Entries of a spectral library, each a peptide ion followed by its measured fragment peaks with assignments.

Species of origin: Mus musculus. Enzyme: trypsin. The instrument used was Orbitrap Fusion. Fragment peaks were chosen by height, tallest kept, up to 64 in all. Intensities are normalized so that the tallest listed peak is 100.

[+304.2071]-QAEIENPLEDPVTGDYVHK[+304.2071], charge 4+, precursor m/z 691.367
159.087(6)
159.092(100)
170.060(6)
181.535(5)
183.150(12)
187.087(9)
197.129(7)
211.145(5)
212.104(5)
216.114(14)
226.083(7)
230.170(7)
244.109(15)
258.791(4)
267.683(14)
276.688(6)
302.194(9)
305.215(19) "cleaved tag"
324.705(6)
325.208(7)
325.699(5)
344.702(6)
353.215(5)
388.163(6)
388.289(10)
433.275(12) "b1"
438.235(8)
451.322(83) "y1"
455.214(5) "PLED internal"
470.227(5) "PVTGD internal"
477.301(12)
491.316(5)
504.313(15) "b2"
518.283(5)
534.361(6)
552.370(38)
562.355(7)
588.381(27) "y2"
594.172(4)
605.360(4) "a3"
633.294(6) "PVTGDY internal"
633.355(38) "b3"
648.403(7)
649.388(13)
660.370(11) "y9++"
666.413(17)
705.423(13)
706.408(34)
723.435(30)
746.440(17) "b4"
774.259(6)
775.259(8)
793.269(6)
798.973(5)
850.514(4) "y4"
875.481(13) "b5"
877.359(6)
906.349(5)
989.526(17) "b6"
1012.685(4)
1023.565(5)
1036.549(7)
1123.611(7) "y7"
1766.898(5)
ID confidence: 0.99

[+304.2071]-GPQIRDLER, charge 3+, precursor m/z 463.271
112.087(13) "imm(R-NH3)"
115.087(16)
116.056(8)
116.071(11)
149.157(9)
149.162(8)
149.166(16)
149.171(13)
149.176(15)
149.186(43)
149.191(17)
149.196(15)
149.201(15)
149.206(8)
149.210(10)
149.224(7)
158.093(17) "y1-NH3"
175.119(100) "y1"
181.544(28)
226.119(23) "PQ internal"
230.171(8)
243.134(6) "LE internal"
269.125(10)
304.162(8) "y2"
305.215(15) "cleaved tag"
348.221(8)
362.237(72) "b1"
417.247(57) "y3"
436.232(30)
486.285(24) "b6++"
490.205(17)
496.764(15)
497.237(9)
505.277(19) "y8-NH3++"
513.789(12) "y8++"
515.247(7) "y4-NH3"
528.830(9)
532.274(26) "y4"
542.300(11)
587.349(18) "b3"
605.326(7)
606.323(12)
613.836(8)
614.336(13)
614.837(59)
654.319(7)
671.350(16) "y5-NH3"
784.433(28) "y6-NH3"
812.427(12)
814.432(10)
852.462(7)
869.482(7)
895.466(14)
912.491(11) "y7-NH3"
966.539(12)
1009.546(21) "y8-NH3"
1023.559(7)
1026.559(13)
1028.566(11)
1054.551(9)
1056.559(10)
1066.569(18)
1069.585(6)
1079.617(8)
ID confidence: 0.99

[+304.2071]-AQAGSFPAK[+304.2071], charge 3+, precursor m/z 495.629
120.081(100) "imm(F)"
141.102(15) "PA-CO internal"
145.061(2) "GS internal"
159.085(2)
161.091(2)
161.108(2)
169.097(7) "PA internal"
172.076(1)
181.544(5)
189.103(2)
198.088(8)
207.113(4)
230.171(8)
232.177(9)
238.662(3)
246.124(3)
252.659(10)
288.178(6)
292.185(1)
305.215(13) "cleaved tag"
309.120(1)
309.709(2)
310.209(31) "y3++"
315.204(1)
316.688(1)
348.258(8) "a1"
363.223(1)
375.249(3)
376.252(41) "b1"
388.241(2)
388.289(4)
393.279(10)
410.737(2)
450.319(3)
451.321(58) "y1"
460.276(2)
461.306(1)
476.316(4) "a2"
487.285(3) "b2-NH3"
503.308(3)
504.311(58) "b2"
521.356(3)
522.358(68) "y2"
530.327(2)
532.342(1)
547.354(6) "a3"
558.322(2) "b3-NH3"
575.349(18) "b3"
615.343(2) "b4-NH3"
618.409(4)
619.411(52) "y3"
632.370(33) "b4"
689.391(2)
691.407(18) "a5"
700.390(2)
701.392(43) "b5-H2O"
718.402(2)
719.402(34) "b5"
766.480(1) "y4"
820.464(2)
830.498(1)
838.476(7) "a6"
848.458(3) "b6-H2O"
866.470(4) "b6"
ID confidence: 0.99

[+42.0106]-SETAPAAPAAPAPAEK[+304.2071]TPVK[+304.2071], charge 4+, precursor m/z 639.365
141.103(23)
167.082(4)
169.098(49)
185.093(3)
186.124(3)
195.077(14)
199.072(3)
213.088(18)
230.171(4)
232.178(4)
240.135(46) "APA internal"
241.083(16) "b2-H2O"
259.094(3) "b2"
266.151(4) "PAP internal"
283.178(4)
298.141(5) "PAE internal"
305.216(7) "cleaved tag"
309.193(3)
311.173(9) "APAA internal"
316.115(3)
321.211(100)
324.120(11)
324.226(4) "y3++"
332.147(3) "a3"
337.188(11) "PAAP internal"
342.131(67) "b3-H2O"
360.142(11) "b3"
365.726(7)
380.231(5)
388.289(8)
407.244(4)
408.226(17) "PAAPA internal"
413.169(21) "b4-H2O"
431.179(6) "b4"
446.308(3)
451.268(7)
451.322(20) "y1"
479.263(11) "PAAPAA internal"
493.315(3) "y8+++"
534.359(3)
550.391(6) "y2"
562.353(4)
590.901(6) "y5++"
633.391(3) "AEK[+304.2071] internal"
647.443(38) "y3"
655.423(5) "y6++"
690.941(3) "y7++"
704.465(3)
730.449(5) "PAEK[+304.2071] internal"
739.468(31) "y8++"
748.491(11) "y4"
774.987(6) "y9++"
803.495(2)
813.481(3)
823.513(15) "y10++"
831.492(5) "PAEK[+304.2071]T internal"
859.030(4) "y11++"
898.533(5) "PAPAEK[+304.2071] internal"
999.580(5)
1318.792(7)
1320.796(5)
1323.806(3)
1486.878(4)
1488.889(2)
ID confidence: 0.99